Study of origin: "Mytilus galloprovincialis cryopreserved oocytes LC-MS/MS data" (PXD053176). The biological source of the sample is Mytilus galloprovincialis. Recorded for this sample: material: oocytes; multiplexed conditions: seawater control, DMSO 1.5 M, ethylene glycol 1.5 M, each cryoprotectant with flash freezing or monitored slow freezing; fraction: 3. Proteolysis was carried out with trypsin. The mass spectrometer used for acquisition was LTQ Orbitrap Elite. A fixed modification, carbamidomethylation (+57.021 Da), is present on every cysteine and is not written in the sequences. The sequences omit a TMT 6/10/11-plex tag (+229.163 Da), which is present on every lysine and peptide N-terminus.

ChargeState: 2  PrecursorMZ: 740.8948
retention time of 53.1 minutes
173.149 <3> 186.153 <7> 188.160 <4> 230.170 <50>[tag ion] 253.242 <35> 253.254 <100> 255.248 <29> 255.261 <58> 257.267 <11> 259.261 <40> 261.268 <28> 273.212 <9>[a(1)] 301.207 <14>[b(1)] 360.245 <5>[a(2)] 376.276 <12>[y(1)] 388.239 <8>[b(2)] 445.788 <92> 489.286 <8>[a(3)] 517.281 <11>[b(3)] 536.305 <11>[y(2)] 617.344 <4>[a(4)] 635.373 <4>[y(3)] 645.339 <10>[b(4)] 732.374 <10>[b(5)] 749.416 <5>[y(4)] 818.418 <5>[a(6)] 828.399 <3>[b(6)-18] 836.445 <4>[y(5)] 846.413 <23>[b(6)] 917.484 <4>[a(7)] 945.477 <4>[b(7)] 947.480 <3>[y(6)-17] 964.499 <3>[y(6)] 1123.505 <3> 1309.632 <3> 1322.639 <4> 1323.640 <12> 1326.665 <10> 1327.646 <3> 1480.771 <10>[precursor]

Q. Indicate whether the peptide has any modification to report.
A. No, none.

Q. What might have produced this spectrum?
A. ASEQSNVCK
Assignment confidence: almost certain

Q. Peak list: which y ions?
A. y1, y2, y3, y4, y5 and y6.

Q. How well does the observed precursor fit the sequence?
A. Theoretical m/z = 740.8951, thus error = -0.5 ppm.

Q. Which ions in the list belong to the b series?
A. b1, b2, b3, b4, b5, b6 and b7.

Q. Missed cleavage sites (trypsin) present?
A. Count: 0.